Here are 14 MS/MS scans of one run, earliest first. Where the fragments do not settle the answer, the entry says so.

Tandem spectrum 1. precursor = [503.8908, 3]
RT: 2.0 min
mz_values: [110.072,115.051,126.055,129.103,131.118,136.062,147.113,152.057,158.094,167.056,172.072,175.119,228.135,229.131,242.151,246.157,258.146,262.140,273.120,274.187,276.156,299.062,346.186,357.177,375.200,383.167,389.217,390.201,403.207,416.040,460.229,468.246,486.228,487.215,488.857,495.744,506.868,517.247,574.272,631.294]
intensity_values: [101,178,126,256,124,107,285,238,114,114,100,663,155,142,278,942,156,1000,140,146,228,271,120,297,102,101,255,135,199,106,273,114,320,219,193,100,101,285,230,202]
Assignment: PTHSGGGGGGGGGGGGGGGGR, 0.90
Intensity explained: 28% | Backbone bonds with an ion: 9 of 20 | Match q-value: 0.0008 | Source protein: Transformer-2 protein homolog alpha (TRA2A, Q13595) | Position in protein: 212-232
Peak annotations: 175.119 y1; 517.247 y7; 460.229 y6; 574.272 y8; 487.215 y15^2; 631.294 y9; 403.207 y5; 346.186 y4; 158.094 y1-17; 110.072 imm H; 383.167 b10^2; 172.072 internal GGG

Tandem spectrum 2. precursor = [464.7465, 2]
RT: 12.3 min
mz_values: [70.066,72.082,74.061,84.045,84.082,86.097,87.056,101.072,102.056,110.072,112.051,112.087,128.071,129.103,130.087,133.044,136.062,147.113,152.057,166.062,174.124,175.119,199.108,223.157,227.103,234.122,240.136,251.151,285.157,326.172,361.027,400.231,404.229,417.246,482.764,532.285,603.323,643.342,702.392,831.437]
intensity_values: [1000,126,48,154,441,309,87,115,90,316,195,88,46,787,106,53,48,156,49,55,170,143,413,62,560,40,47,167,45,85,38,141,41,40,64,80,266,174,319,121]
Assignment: PEVAQQTR, 0.99
Intensity explained: 50% | Backbone bonds with an ion: 6 of 7 | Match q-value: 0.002 | Source protein: Coatomer subunit alpha (COPA, P53621) | Position in protein: 1135-1142
Peak annotations: 70.066 imm P; 227.103 b2; 199.108 a2; 702.392 y6; 603.323 y5; 84.045 imm E-18; 175.119 y1; 72.082 imm V; 831.437 y7; 101.072 imm Q; 102.056 imm E; 112.087 imm R-17; 326.172 b3; 532.285 y4; 74.061 imm T; 404.229 y3

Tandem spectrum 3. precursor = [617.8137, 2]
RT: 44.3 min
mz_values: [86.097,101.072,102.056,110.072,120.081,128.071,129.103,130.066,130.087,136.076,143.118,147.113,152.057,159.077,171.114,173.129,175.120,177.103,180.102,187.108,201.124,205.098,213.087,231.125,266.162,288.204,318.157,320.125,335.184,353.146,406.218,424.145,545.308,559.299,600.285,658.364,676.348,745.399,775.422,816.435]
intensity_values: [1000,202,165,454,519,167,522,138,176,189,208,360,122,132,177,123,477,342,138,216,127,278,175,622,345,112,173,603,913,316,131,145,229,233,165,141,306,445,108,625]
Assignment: GFDVASVQQQR, 0.99
Intensity explained: 32% | Backbone bonds with an ion: 7 of 10 | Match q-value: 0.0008 | Source protein: Perilipin-3 (PLIN3, O60664) | Position in protein: 220-230
Peak annotations: 816.435 y7; 320.125 b3; 120.081 imm F; 175.120 y1; 745.399 y6; 177.103 a2; 205.098 b2; 559.299 y4; 101.072 imm Q; 658.364 y5

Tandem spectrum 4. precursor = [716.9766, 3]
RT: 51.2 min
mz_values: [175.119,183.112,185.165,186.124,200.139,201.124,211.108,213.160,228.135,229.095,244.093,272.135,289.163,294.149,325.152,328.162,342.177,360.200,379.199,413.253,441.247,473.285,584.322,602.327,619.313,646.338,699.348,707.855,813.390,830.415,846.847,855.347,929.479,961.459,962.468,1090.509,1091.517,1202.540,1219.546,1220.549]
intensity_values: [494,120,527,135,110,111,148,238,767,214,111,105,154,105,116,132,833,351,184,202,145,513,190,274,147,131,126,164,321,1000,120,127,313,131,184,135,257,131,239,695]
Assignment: INNVPAEGENEVNNELANR plus an iron(III) ion in place of three protons (+52.911 Da), site not determined, 0.90
Source protein: CYFIP-related Rac1 interactor B (CYRIB, Q9NUQ9) | Position in protein: 168-186
Peak annotations: 830.415 y7; 342.177 b3; 228.135 b2; 473.285 y4; 175.119 y1; 360.200 y3; 813.390 y7-17; 929.479 y8; 602.327 y5; 229.095 internal NN; 413.253 a4; 584.322 y5-18; 289.163 y2; 211.108 b2-17; 441.247 b4; 328.162 internal NNV; 699.348 y6-17; 325.152 b3-17; 244.093 internal EN; 200.139 a2; 272.135 y2-17

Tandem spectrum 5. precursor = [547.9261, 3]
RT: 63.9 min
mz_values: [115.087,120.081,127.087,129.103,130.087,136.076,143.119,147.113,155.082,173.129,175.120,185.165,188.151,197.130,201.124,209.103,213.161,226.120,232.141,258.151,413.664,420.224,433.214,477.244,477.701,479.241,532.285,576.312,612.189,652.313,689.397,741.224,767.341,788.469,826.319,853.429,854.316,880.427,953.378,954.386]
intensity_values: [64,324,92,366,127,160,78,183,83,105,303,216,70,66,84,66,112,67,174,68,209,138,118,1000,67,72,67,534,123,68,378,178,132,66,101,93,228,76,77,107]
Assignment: KSDIDEIVLVGGSTR with an iron(III) ion in place of three protons (+52.911 Da); the site is not settled, 0.90
Source protein: Endoplasmic reticulum chaperone BiP (HSPA5, P11021) | Position in protein: 353-367
Peak annotations: 477.244 y5; 576.312 y6; 689.397 y7; 175.120 y1; 854.316 b7; 185.165 internal IV-28; 741.224 b6; 420.224 y4; 612.189 b5; 213.161 internal IV; 826.319 a7; 953.378 b8; 788.469 y8

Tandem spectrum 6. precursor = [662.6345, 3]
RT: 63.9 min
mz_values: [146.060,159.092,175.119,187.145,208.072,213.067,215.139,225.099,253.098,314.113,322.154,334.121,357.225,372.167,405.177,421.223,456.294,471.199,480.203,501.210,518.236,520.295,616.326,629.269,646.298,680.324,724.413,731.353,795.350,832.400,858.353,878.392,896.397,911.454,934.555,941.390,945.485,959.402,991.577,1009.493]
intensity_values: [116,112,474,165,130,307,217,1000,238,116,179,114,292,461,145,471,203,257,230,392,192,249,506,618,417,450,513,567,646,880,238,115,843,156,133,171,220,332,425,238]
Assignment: SHFEQW[Trp->Kynurenin]GTLTDC[Carbamidomethyl]VVM[Oxidation]R, 0.85
Intensity explained: 74% | Backbone bonds with an ion: 11 of 15 | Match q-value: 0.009
Peak annotations: 225.099 b2; 832.400 y7-64; 896.397 y7; 795.350 y6; 629.269 b5; 731.353 y6-64; 616.326 y5-64; 175.119 y1; 421.223 y3; 372.167 b3; 680.324 y5; 501.210 b4; 959.402 b8-18; 357.225 y3-64; 520.295 y4; 858.353 b7-18; 480.203 b8-18^2; 945.485 y8-64; 215.139 internal TL; 456.294 y4-64; 322.154 y2; 187.145 internal TL-28; 405.177 internal FEQ; 878.392 y7-18; 159.092 imm W

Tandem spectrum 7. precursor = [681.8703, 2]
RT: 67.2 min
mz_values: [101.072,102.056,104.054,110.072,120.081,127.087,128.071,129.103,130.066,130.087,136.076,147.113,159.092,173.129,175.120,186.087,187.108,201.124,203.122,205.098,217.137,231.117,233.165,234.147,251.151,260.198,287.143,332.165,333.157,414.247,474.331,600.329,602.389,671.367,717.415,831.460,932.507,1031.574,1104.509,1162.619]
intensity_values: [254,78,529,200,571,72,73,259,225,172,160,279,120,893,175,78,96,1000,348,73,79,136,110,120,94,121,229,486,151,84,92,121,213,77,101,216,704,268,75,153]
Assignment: SLMVTNDGATILK, 0.99
Intensity explained: 64% | Backbone bonds with an ion: 9 of 12 | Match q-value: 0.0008 | Source protein: T-complex protein 1 subunit beta (CCT2, P78371) | Position in protein: 60-72
Peak annotations: 201.124 b2; 173.129 a2; 932.507 y9; 104.054 imm M; 332.165 b3; 203.122 internal MV-28; 147.113 y1; 1031.574 y10; 129.103 y1-18; 831.460 y8; 602.389 y6; 130.087 y1-17; 1162.619 y11; 231.117 internal MV; 260.198 y2; 717.415 y7; 474.331 y4

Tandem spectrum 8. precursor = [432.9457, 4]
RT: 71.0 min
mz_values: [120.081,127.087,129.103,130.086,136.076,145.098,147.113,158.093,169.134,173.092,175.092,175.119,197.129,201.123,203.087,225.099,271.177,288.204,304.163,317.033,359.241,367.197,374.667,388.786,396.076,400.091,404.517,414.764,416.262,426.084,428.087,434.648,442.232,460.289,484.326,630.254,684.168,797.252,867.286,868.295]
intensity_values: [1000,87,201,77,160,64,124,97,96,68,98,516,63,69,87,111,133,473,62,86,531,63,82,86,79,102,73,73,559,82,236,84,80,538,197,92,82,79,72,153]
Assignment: FSHEEIAMATVTALR with an iron(III) ion in place of three protons (+52.911 Da) (unlocalised), 0.40
Peak annotations: 120.081 imm F; 460.289 y4; 359.241 y3; 175.119 y1; 288.204 y2; 271.177 y2-17; 225.099 internal SH; 175.092 internal AM-28; 158.093 y1-17; 203.087 internal AM; 867.286 b7; 201.123 internal TV; 173.092 internal AT; 145.098 internal AT-28

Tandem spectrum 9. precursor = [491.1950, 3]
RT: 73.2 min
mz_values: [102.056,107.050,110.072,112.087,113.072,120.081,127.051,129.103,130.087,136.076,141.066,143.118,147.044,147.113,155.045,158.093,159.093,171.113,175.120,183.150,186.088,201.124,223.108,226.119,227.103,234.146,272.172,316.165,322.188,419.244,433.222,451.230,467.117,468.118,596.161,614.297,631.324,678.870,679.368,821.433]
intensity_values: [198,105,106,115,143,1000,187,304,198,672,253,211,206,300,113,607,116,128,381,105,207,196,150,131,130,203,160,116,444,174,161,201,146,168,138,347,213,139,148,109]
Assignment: NAVEEYVYEFR plus an iron(III) ion in place of three protons (+52.911 Da), site not determined, 0.90
Source protein: Heat shock protein 105 kDa (HSPH1, Q92598) | Position in protein: 636-646
Peak annotations: 120.081 imm F; 136.076 imm Y; 158.093 a2; 322.188 y2; 175.120 y1; 614.297 y4; 143.118 internal AV-28; 186.088 b2; 451.230 y3; 102.056 imm E; 433.222 y3-18; 467.117 b4; 596.161 b5; 226.119 y3^2; 171.113 internal AV; 112.087 imm R-17

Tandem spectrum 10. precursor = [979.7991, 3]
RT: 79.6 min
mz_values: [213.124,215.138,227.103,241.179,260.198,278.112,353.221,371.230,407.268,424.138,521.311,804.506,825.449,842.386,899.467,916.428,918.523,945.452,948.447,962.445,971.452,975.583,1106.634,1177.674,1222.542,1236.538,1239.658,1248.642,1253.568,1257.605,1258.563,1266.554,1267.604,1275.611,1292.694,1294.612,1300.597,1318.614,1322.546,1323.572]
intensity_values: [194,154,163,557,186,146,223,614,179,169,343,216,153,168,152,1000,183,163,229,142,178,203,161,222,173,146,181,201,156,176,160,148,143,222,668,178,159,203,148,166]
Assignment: KIEPELDGSAQVTSHDASTNGLINFIK plus an iron(III) ion in place of three protons (+52.911 Da), site not determined, 0.40
Peak annotations: 1292.694 y12; 371.230 b3; 521.311 y4; 353.221 b3-18; 1177.674 y11; 804.506 y7; 260.198 y2; 407.268 y3; 1106.634 y10

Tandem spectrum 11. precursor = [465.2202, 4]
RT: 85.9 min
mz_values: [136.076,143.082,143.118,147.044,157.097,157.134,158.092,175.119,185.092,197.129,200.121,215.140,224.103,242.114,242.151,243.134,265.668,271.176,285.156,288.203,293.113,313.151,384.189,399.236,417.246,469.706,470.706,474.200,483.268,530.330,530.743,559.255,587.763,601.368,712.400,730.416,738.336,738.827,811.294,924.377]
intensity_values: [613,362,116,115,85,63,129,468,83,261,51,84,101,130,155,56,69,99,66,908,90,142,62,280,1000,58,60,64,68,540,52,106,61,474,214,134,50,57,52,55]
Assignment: AAVPSGASTGIYEALELR + an iron(III) ion in place of three protons (+52.911 Da) (site open), 0.40
Peak annotations: 417.246 y3; 288.203 y2; 136.076 imm Y; 530.330 y4; 601.368 y5; 175.119 y1; 143.082 b2; 399.236 y3-18; 197.129 internal VP; 242.151 b3; 313.151 internal PSGA; 242.114 internal PSG; 158.092 y1-17; 224.103 internal PSG-18; 271.176 y2-17; 157.097 internal PS-28; 215.140 internal LE-28; 185.092 internal PS; 265.668 y4^2; 243.134 internal LE; 200.121 y3-18^2

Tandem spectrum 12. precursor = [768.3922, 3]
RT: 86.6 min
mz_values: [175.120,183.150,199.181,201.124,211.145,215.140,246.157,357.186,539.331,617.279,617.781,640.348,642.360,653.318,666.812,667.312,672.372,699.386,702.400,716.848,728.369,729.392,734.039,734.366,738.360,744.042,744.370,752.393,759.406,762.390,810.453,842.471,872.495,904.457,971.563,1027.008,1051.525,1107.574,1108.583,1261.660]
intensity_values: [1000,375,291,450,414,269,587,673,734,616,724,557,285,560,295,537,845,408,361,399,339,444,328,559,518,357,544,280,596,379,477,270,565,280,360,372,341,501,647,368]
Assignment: LLSRPQDALEGVVLSPSLEAR and an iron(III) ion in place of three protons (+52.911 Da), position not fixed by the fragments, 0.40
Peak annotations: 175.120 y1; 672.372 y6; 617.781 b11^2 isotope; 357.186 y3-18; 617.279 b11^2; 759.406 y7; 246.157 y2; 872.495 y8; 762.390 prec-18^3; 971.563 y9; 666.812 b12^2; 199.181 a2

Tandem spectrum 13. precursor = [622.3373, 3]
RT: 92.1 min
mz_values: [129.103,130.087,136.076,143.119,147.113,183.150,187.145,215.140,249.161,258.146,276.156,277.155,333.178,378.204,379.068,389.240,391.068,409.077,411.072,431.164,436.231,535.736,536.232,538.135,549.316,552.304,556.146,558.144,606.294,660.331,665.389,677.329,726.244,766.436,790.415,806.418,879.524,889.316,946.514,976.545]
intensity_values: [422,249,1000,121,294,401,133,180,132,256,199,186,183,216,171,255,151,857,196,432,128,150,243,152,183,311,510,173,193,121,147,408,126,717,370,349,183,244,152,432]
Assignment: VAH[Carbamidomethyl]ALAEGLGVIAC[Carbamidomethyl]IGEK, 0.45 or [Carbamidomethyl]-VAHALAEGLGVIAC[Carbamidomethyl]IGEK, 0.25
Peak annotations (first sequence): 129.103 y1-18; 677.329 y6; 790.415 y7; 806.418 b8; 147.113 y1; 258.146 y2-18; 130.087 y1-17; 276.156 y2; 606.294 y5; 549.316 b5; 333.178 y3; 946.514 y9; 436.231 b4; 143.119 a2

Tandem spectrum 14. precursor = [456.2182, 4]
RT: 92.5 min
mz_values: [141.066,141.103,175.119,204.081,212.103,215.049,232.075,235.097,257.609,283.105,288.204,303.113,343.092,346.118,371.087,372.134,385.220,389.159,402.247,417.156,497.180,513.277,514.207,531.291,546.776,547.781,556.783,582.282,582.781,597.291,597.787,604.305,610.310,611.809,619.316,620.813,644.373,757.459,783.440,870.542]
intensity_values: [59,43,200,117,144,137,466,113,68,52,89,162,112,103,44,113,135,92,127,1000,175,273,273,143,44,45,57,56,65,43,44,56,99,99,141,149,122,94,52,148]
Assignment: no reliable match

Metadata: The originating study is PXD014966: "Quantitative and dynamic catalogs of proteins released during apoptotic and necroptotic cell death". This sample is of Homo sapiens origin. The study maps proteins released by human myeloid cells undergoing TNF-induced apoptosis or necroptosis using label-free proteomics in time-course experiments. These runs are total proteomes of cells treated with vehicle, a caspase inhibitor, or TNF plus a SMAC mimetic for 1 to 7 hours. Digestion was done with trypsin. Peptides were fragmented with HCD.